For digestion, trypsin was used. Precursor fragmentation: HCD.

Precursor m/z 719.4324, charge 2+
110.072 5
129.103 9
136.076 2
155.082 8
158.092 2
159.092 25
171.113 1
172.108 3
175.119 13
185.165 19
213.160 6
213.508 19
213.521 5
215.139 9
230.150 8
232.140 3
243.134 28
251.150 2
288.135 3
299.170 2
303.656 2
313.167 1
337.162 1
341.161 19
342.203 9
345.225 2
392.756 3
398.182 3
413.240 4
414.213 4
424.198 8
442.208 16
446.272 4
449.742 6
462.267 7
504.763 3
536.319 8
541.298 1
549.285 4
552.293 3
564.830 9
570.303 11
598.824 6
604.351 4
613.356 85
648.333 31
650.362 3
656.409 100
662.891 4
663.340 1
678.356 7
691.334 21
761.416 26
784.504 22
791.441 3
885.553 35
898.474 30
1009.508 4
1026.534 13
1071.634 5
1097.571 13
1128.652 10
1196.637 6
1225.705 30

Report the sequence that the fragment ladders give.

With m/z 719.4324 and charge 2+, the precursor has a neutral mass of 1436.850 Da.

y series, C-terminal residue first, counted from water plus a proton (19.018):
y1 175.119: +156.101 = R
y2 232.140: +57.021 = G
y3 345.225: +113.085 = L/I
y4 446.272: +101.047 = T
y6 656.409: +210.137 = perhaps L/I + P (order unknown)
y7 784.504: +128.095 = K
y8 885.553: +101.049 = T
y9 1071.634: +186.081 = W
y10 1128.652: +57.018 = G
y11 1225.705: +97.053 = P
From the end of the y ladder to the whole peptide (MH+): 212.15 = perhaps L/I + V (order unknown)

So far the sequence reads [212.15 Da]PGWTK[210.137 Da]TLGR, with masses in place of the unread parts. L stands for leucine or isoleucine, which have the same mass.

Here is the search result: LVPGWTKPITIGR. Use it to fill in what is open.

212.15 = LV (calculated 212.152)
210.137 = PI (calculated 210.137)
Calculated mass 1436.850 Da; observed 1436.850 Da.

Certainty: 99%
Matched peaks:
155.082,PG internal
158.092,y1-NH3
159.092,W immonium
171.113,IG internal
175.119,y1
185.165,a2
213.160,b2
215.139,IT internal
230.150,TK internal
232.140,y2
288.135,WT internal
341.161,PGW internal
345.225,y3
392.756,y7++
442.208,PGWT internal
446.272,y4
536.319,y9++
564.830,y10++
570.303,PGWTK internal
604.351,y11-H2O++
613.356,y11++
656.409,y6
662.891,y12++
784.504,y7
885.553,y8
1071.634,y9
1128.652,y10
1225.705,y11